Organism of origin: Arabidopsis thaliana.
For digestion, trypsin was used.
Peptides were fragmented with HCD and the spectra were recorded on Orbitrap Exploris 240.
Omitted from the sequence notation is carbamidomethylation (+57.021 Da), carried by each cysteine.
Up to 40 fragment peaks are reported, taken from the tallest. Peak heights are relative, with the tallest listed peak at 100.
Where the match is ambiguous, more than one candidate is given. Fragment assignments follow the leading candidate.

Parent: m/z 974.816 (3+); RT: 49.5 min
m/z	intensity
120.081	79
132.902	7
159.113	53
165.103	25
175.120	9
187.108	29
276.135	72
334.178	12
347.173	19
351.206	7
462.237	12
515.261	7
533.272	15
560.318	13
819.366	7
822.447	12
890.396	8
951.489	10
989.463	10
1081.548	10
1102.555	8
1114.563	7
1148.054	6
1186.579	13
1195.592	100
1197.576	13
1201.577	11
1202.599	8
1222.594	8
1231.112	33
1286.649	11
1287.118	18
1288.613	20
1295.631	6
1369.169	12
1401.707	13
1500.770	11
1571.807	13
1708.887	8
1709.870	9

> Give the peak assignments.
175.12 (y1), 560.32 (y5), 822.45 (y7), 951.49 (y8), 1114.56 (y9), 1201.58 (y10), 1288.61 (y11), 1401.71 (y12), 1500.77 (y13), 1571.81 (y14), 1708.89 (y15), 1081.55 (y20++), 1195.59 (y22++), 1231.11 (y23++), 187.11 (b2), 334.18 (b3), 462.24 (b4), 533.27 (b5), 1186.58 (y22-H2O++), 1222.59 (y23-NH3++), 515.26 (b5-H2O), 159.11 (a2), 276.14 (int. FQ), 347.17 (int. FQA), 120.08 (immonium F)

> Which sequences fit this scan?
SVFQAPMGTGTHHAVLSSYEYVSQGLR
ID confidence: 0.99
Alternative assignments: nothing close